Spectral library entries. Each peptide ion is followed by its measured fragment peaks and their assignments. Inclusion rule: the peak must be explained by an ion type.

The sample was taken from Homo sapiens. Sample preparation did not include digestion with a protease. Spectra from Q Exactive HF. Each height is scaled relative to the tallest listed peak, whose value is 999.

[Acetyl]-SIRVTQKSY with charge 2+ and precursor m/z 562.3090
> 84.045: 46 = Q-NH3 immonium
> 84.082: 195 = K-NH3 immonium
> 86.097: 179 = L/I immonium
> 101.072: 86 = Q immonium
> 136.076: 129 = Y immonium
> 182.082: 164 = y1
> 251.103: 41 = y2-H2O
> 269.113: 223 = y2
> 397.208: 57 = y3
> 399.235: 58 = b3
> 498.304: 111 = b4
> 581.343: 66 = b5-H2O
> 599.352: 343 = b5
> 699.416: 58 = a6
> 727.411: 753 = b6
> 855.506: 620 = b7
> 924.528: 713 = b8-H2O
> 942.535: 752 = b8
> 1123.609: 999 = precursor
P(correct): 99%

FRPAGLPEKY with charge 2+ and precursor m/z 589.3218
> 86.097: 63 = L/I immonium
> 136.076: 68 = Y immonium
> 182.082: 27 = y1
> 199.108: 21 = internal-PE-CO
> 227.103: 115 = internal-PE
> 287.151: 138 = b2-NH3
> 293.150: 20 = y2-NH3
> 304.177: 97 = b2
> 310.176: 180 = y2
> 337.187: 66 = internal-PEK-H2O
> 355.198: 195 = internal-PEK
> 529.289: 105 = b5
> 536.273: 78 = y4
> 614.378: 392 = a6
> 642.373: 857 = b6
> 739.423: 63 = b7
> 840.475: 432 = a8
> 868.468: 999 = b8
> 996.562: 34 = b9
> 1177.637: 531 = precursor
P(correct): 99%